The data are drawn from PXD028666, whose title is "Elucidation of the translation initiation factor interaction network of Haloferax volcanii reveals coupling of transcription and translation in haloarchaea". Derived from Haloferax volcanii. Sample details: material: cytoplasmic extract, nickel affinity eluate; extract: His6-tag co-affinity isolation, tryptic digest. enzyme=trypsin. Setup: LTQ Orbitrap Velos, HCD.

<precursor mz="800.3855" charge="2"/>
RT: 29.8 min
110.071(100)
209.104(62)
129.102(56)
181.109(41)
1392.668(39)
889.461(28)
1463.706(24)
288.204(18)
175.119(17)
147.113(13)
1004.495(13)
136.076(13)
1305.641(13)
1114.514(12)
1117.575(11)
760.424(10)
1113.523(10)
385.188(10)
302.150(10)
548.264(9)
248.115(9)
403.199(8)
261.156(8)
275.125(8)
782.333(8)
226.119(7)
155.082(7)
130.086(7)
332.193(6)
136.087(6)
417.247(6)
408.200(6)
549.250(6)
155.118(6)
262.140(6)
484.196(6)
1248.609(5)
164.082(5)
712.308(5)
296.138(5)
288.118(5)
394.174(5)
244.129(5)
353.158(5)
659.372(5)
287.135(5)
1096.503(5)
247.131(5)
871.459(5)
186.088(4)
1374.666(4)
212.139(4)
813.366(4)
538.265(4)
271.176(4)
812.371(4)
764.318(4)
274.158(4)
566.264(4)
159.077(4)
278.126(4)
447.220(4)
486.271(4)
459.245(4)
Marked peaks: no assignments
Ranked matches: no reliable match
Measured neutral mass: 1598.756 Da